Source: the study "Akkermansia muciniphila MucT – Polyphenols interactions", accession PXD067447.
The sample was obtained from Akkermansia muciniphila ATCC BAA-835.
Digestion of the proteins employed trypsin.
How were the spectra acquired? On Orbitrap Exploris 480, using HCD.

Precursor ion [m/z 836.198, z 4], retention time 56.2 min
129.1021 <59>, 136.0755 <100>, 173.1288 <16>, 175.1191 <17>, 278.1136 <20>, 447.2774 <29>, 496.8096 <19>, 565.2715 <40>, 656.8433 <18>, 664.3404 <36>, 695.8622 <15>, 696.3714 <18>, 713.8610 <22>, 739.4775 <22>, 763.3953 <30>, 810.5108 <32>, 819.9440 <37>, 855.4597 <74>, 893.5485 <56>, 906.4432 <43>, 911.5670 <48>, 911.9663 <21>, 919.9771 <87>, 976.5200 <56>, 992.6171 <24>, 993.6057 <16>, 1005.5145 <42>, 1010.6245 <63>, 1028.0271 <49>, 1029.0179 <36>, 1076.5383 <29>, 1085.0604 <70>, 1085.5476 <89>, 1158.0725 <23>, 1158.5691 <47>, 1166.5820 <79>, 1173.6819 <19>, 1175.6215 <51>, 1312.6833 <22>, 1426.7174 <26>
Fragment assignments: 136.0755 immonium Y; 919.9771 y16++; 1166.5820 y20++; 855.4597 y15++; 1085.0604 y19++; 1010.6245 b10; 976.5200 y17++; 893.5485 b9-H2O; 1175.6215 y10; 1028.0271 y18++; 911.5670 b9; 1158.5691 y20-NH3++ isotope; 906.4432 y7; 1005.5145 y8; 565.2715 y4; 819.9440 y14++; 664.3404 y5; 810.5108 b8; 763.3953 y13++; 1076.5383 y19-NH3++; 447.2774 b9-H2O++; 1426.7174 y12; 992.6171 b10-H2O; 1158.0725 y20-NH3++; 739.4775 b7; 713.8610 y12++; 1312.6833 y11; 278.1136 int. YN; 496.8096 b10-H2O++; 1173.6819 b11; 656.8433 y11++; 175.1191 y1; 993.6057 b10-NH3; 695.8622 b13++
Candidate: KLPSISLATVYNCLEALVNHGLVNQVNFER
Est. probability: 0.99
PTMs: none
Elemental formula: C149H241N41O44S
Matched intensity: 85%
Source protein: Ferric uptake regulator, Fur family (Amuc_0486, B2UNV4)
Location: 55-84
Precursor neutral mass: 3340.763 Da